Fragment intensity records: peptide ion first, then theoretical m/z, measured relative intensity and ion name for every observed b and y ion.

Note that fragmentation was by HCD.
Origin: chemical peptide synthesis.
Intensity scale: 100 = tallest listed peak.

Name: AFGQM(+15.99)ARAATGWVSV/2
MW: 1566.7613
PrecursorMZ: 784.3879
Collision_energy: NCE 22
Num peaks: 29
205.118 23 y2
219.113 3 b2
304.187 20 y3
404.193 3 b4
490.266 4 y4
511.248 3 b10^2+
539.759 7 b11^2+
547.287 5 y5
551.228 2 b5
622.265 2 b6
632.798 92 b12^2+
646.824 8 y12^2+
648.335 7 y6
675.335 5 y13^2+
682.332 100 b13^2+
719.372 2 y7
725.848 39 b14^2+
778.366 5 b7
790.409 1 y8
849.404 5 b8
920.441 16 b9
946.510 2 y9
1017.548 2 y10
1021.488 12 b10
1078.510 14 b11
1164.583 2 y11
1264.589 22 b12
1349.663 2 y13
1363.658 9 b13

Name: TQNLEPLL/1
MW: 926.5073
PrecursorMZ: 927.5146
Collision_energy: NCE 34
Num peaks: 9
230.114 99 b2
245.186 23 y2
342.239 76 y3
344.156 100 b3
457.241 56 b4
471.281 7 y4
586.283 25 b5
683.336 1 b6
796.420 2 b7

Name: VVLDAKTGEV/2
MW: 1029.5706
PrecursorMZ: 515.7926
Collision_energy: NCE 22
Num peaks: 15
118.086 5 y1
199.144 100 b2
312.228 11 b3
405.198 1 y4
416.724 22 y8^2+
427.255 4 b4
457.253 3 b9^2+
466.258 6 y9^2+
498.292 2 b5
533.293 4 y5
604.330 11 y6
719.357 25 y7
832.441 89 y8
913.499 4 b9
931.509 4 y9

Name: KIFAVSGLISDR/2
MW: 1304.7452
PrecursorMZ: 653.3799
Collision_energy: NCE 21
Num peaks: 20
175.119 16 y1
242.186 26 b2
290.146 3 y2
377.178 5 y3
389.255 9 b3
460.292 14 b4
490.262 10 y4
532.790 3 y10^2+
559.360 41 b5
589.332 3 y11^2+
646.392 28 b6
660.367 26 y6
747.400 65 y7
816.498 4 b8
846.468 29 y8
917.505 25 y9
929.582 14 b9
1064.573 100 y10
1131.641 15 b11
1177.658 42 y11

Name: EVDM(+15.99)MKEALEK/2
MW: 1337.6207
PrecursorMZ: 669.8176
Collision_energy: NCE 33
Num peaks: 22
147.113 100 y1
229.118 21 b2
276.155 55 y2
344.145 18 b3
389.239 24 y3
424.731 6 y7^2+
460.277 41 y4
491.181 9 b4
498.249 37 y8^2+
555.762 66 y9^2+
589.319 47 y5
605.296 22 y10^2+
622.221 6 b5
717.414 54 y6
750.316 3 b6
848.455 57 y7
879.359 8 b7
950.396 22 b8
995.490 15 y8
1063.480 7 b9
1110.517 43 y9
1192.522 7 b10

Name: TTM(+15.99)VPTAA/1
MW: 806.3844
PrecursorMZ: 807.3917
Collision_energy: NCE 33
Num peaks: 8
161.092 3 y2
262.140 11 y3
350.138 58 b3
359.193 100 y4
449.206 17 b4
458.261 10 y5
546.259 2 b5
718.344 2 b7

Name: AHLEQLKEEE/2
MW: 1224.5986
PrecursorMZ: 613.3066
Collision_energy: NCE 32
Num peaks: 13
148.060 10 y1
209.103 100 b2
322.187 30 b3
451.230 6 b4
534.241 20 y4
539.780 8 b9^2+
577.788 20 y9^2+
579.289 16 b5
647.325 8 y5
692.373 20 b6
775.383 6 y6
904.426 11 y7
1017.510 35 y8